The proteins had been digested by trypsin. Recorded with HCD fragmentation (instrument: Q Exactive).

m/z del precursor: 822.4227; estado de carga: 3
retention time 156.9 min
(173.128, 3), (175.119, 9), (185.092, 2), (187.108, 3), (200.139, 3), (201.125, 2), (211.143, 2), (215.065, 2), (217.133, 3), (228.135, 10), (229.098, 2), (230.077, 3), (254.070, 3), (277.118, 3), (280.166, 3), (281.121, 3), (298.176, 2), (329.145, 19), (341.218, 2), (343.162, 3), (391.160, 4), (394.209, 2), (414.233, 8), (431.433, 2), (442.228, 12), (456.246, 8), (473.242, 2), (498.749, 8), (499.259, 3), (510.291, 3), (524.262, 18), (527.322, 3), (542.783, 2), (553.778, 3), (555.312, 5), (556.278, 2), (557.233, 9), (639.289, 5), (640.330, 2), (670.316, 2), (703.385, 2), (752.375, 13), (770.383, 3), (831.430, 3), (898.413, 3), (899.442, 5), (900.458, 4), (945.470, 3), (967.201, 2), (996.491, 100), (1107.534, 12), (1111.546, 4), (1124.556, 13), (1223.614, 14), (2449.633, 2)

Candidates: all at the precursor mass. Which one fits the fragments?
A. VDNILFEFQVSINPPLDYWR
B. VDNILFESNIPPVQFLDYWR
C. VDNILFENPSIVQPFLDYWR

Best fit: C
Series b and y, matched ions: 8 for A, 10 for B and 14 for C.

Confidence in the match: near certain, 99%
Peak annotations: 996.491 y7, 329.145 b3, 524.262 y3, 1223.614 y9, 752.375 y5, 1124.556 y8, 1107.534 y8-NH3, 442.228 b4, 228.135 internal-NI, 175.119 y1, 456.246 internal-DNIL, 414.233 a4, 498.749 y7++, 555.312 b5, 639.289 y4, 899.442 y6, 1111.546 b10-H2O, 391.160 internal-FEN, 277.118 internal-FE, 280.166 internal-PSI-H2O, 527.322 a5, 831.430 b7, 343.162 internal-DNI, 945.470 b8, 230.077 internal-DN, 200.139 internal-NI-CO, 553.778 y8-H2O++, 187.108 a2, 173.128 internal-SI-CO, 298.176 internal-PSI, 341.218 internal-NIL, 185.092 internal-PS, 473.242 internal-PFLD, 201.125 internal-SI